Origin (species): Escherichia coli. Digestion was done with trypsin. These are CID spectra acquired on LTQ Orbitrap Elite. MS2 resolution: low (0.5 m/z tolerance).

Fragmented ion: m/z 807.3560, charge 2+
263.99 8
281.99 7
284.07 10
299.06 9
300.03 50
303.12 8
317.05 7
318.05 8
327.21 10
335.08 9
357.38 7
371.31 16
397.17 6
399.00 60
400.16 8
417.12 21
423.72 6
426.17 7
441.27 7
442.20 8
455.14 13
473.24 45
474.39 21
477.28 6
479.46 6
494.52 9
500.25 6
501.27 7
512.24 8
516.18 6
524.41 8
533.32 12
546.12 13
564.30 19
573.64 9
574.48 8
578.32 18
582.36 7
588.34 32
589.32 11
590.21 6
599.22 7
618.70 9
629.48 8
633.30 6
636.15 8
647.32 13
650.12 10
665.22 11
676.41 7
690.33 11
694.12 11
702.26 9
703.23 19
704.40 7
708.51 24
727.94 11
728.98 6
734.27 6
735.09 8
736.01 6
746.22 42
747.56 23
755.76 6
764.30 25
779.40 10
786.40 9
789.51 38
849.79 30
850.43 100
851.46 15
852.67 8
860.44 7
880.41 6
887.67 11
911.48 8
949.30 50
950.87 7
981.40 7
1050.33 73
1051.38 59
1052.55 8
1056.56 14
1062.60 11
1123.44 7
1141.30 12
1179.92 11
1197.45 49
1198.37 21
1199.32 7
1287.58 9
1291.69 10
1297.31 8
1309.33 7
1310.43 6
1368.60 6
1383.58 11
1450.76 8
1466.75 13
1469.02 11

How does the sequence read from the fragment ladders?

With m/z 807.3560 and charge 2+, the precursor has a neutral mass of 1612.697 Da.

y ladder (C-terminus first), start = water + proton (19.018):
y? 473.24: +454.22 = an unread stretch
y? 588.34: +115.10 = D
y? 703.23: +114.89 = D
y? 850.43: +147.20 = possibly F, or M(+15.99)
y? 949.30: +98.87 = V
y? 1050.33: +101.03 = T
y? 1197.45: +147.12 = F
y? 1383.58: +186.13 = tentatively W, or A + D, or E + G, or S + V, order unknown
Last y ion to whole peptide (MH+): 230.12 = tentatively D + D, or E + T, or M + V, order unknown

b ladder, starting at 1.007 for a proton, read from the N-terminus:
b? 318.05: +317.04 = tentatively M + W, order unknown
b? 417.12: +99.07 = V
b? 564.30: +147.18 = F
b? 665.22: +100.92 = T
b? 764.30: +99.08 = V
b? 911.48: +147.18 = possibly F, or M(+15.99)
b? 1141.30: +229.82 = tentatively D + D, or E + T, or M + V, order unknown
b? 1309.33: +168.03 = tentatively A + P, order unknown
Gap from the last b ion to MH+ - H2O: 286.36 = an unread stretch

b 318.05 plus y 1383.58 differs from the neutral mass plus two protons by 86.92 = S

Partial sequence: <gap 230.12>SVFTV<gap 147.18>DD<gap 168.03><gap 286.36>.

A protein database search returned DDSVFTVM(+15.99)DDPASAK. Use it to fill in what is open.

230.12 = DD (calculated 230.054)
147.18 = M(+15.99) (calculated 147.035)
168.03 = PA (calculated 168.090)
286.36 = SAK (calculated 286.164)
Peptide mass: 1612.693 Da (calculated).

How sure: 99%
Marked peaks: y5+ (473.24) | y6+ (588.34) | y7+ (703.23) | y8+ (850.43) | y9+ (949.30) | y10+ (1050.33) | y11+ (1197.45) | y11++ (599.22) | y13+ (1383.58) | b3+ (318.05) | b4+ (417.12) | b5+ (564.30) | b6+ (665.22) | b7+ (764.30) | b8+ (911.48) | b10+ (1141.30) | b12+ (1309.33) | y5-H2O+ (455.14) | b3-H2O+ (300.03) | b4-H2O+ (399.00) | b5-H2O+ (546.12) | b6-H2O+ (647.32) | b7-H2O+ (746.22) | b10-H2O+ (1123.44) | a13+ (1368.60) | b4-H2O+ isotope (400.16) | y6+ isotope (589.32) | y7+ isotope (704.40) | y8+ isotope (851.46) | y10+ isotope (1051.38) | y11+ isotope (1198.37) | b12+ isotope (1310.43)